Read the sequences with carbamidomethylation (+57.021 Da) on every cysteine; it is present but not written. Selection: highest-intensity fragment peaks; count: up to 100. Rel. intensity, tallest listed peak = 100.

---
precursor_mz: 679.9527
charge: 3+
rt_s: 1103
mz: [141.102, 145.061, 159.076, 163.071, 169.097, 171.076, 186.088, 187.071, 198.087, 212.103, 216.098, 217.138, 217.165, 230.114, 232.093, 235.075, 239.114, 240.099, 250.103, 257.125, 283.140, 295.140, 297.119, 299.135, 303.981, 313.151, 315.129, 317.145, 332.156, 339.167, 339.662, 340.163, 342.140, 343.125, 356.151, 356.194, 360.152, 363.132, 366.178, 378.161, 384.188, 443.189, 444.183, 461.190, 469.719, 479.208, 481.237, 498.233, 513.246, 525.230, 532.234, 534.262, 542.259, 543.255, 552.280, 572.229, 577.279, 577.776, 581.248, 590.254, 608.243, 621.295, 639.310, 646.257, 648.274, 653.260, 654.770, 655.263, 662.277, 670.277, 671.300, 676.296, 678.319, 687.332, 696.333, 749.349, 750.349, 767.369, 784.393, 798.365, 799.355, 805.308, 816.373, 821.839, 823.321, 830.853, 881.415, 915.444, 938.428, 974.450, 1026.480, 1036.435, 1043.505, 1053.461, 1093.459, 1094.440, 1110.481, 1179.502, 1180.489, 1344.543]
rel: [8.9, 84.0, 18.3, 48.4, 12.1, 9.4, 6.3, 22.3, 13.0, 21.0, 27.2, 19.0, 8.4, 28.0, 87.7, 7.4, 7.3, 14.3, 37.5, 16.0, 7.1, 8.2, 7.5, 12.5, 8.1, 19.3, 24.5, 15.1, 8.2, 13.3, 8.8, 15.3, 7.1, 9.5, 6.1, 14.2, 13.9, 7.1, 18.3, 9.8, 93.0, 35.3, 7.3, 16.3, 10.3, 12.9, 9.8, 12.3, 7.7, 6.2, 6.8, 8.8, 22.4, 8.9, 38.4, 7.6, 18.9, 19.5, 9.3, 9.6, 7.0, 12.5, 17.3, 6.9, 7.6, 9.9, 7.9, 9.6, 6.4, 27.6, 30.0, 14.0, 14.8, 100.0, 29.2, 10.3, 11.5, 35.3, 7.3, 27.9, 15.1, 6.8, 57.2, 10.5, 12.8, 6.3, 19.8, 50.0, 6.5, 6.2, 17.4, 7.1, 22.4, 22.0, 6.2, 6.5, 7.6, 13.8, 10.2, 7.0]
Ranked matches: {"APNTPASGANGDGSM(+15.99)SQTQSGS": "almost certain, 99%"}
PTMs: oxidation on M15
Theoretical neutral mass: 2036.8341 Da
Mass error: +1.0 ppm
Share of listed intensity explained: 53%
Bonds covered: 17 of 21
Species: Achromobacter lyticus
Precursor neutral mass: 2036.836 Da
Cleavage: one end was not made by the enzyme
What each peak is:
m/z 384.19: b4+
m/z 232.09: y3-H2O+
m/z 145.06: y2-H2O+
m/z 163.07: y2+
m/z 552.28: b6+
m/z 250.10: y3+
m/z 767.37: b9+
m/z 696.33: b8+
m/z 230.11: internal QT
m/z 216.10: internal NT
m/z 1053.46: b12+
m/z 212.10: internal PN
m/z 881.42: b10+
m/z 313.15: internal PNT
m/z 366.18: b4-H2O+
m/z 159.08: internal AS
m/z 639.31: b7+
m/z 317.15: internal SQT
m/z 678.32: b8-H2O+
m/z 356.19: a4+
m/z 676.30: y7-H2O+
m/z 360.15: y4-H2O+
m/z 1179.50: b14-H2O+
m/z 198.09: internal NT-H2O
m/z 479.21: y5+
m/z 823.32: y8-H2O+
m/z 299.14: internal SQT-H2O
m/z 621.30: b7-H2O+
m/z 498.23: internal PASGAN
m/z 169.10: b2+
m/z 750.35: b9-NH3+
m/z 749.35: b9-H2O+
m/z 1180.49: b14-NH3+
m/z 378.16: y4+
m/z 481.24: b5+
m/z 141.10: a2+
m/z 534.26: b6-H2O+
m/z 295.14: internal PNT-H2O
m/z 1110.48: b13+
m/z 235.08: internal SM(+15.99)
m/z 363.13: internal M(+15.99)SQ
m/z 283.14: b3+
m/z 1036.44: b12-NH3+
m/z 1344.54: b15+
m/z 938.43: b11+
m/z 186.09: internal AN
m/z 1093.46: b13-NH3+

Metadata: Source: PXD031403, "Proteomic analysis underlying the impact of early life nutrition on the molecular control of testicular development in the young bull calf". Sample source (organism): Bos taurus. Sample conditions: material: testes parenchyma. Digestion enzyme: trypsin. Spectra from Q Exactive, fragmentation method HCD.